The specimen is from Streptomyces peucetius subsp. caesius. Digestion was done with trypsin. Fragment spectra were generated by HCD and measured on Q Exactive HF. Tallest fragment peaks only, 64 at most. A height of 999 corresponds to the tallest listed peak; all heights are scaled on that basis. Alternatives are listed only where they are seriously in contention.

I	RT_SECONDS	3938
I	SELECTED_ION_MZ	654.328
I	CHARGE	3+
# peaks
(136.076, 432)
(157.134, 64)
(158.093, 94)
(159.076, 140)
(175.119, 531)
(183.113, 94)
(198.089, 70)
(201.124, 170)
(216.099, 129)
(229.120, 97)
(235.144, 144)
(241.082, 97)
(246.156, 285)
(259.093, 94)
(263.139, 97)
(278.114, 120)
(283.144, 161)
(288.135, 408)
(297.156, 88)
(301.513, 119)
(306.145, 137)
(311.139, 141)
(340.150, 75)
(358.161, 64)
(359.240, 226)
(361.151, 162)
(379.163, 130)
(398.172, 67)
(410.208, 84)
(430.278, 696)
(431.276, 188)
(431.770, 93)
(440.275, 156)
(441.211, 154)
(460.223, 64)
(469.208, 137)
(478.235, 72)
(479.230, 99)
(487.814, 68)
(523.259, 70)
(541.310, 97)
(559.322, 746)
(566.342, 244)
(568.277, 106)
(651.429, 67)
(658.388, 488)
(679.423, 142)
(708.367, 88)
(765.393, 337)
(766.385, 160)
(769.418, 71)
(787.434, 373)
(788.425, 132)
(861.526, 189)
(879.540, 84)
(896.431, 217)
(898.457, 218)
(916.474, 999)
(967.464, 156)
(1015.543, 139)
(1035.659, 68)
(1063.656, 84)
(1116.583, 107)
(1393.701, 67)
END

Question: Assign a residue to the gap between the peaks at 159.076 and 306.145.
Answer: Between the peaks lies a gap of 147.069, matching phenylalanine (F), for which the residue mass is 147.068.

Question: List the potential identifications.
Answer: ASFYVYNTVEEVEALAR (confidence 99%)

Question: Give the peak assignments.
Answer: 916.474 = y(8), 559.322 = y(5), 430.278 = y(4), 175.119 = y(1), 658.388 = y(6), 136.076 = immonium Y, 288.135 = b(3)-18, 787.434 = y(7), 246.156 = y(2), 359.240 = y(3), 898.457 = y(8)-18, 201.124 = internal TV, 361.151 = internal YNT-18, 283.144 = internal FY-28, 441.211 = a(4), 235.144 = internal YV-28, 311.139 = internal FY, 159.076 = b(2), 1015.543 = y(9), 469.208 = b(4), 306.145 = b(3), 379.163 = internal YNT, 216.099 = internal NT, 278.114 = internal YN, 1116.583 = y(10), 568.277 = b(5), 241.082 = internal EE-18, 541.310 = y(5)-18, 229.120 = internal VE, 263.139 = internal YV, 183.113 = internal TV-18, 259.093 = internal EE, 158.093 = y(1)-17, 410.208 = internal FYV, 340.150 = internal VEE-18, 769.418 = y(7)-18, 198.089 = internal NT-18, 398.172 = internal SFY, 1393.701 = y(12), 358.161 = internal VEE
Likely interfering peptide: RIPAQLVTLAMGFTGIDR (3+, m/z 653.70): 566.342 = b(5), 679.423 = b(6), 708.367 = y(6), 765.393 = y(7), 879.540 = b(8), 896.431 = y(8), 967.464 = y(9), 1063.656 = b(10)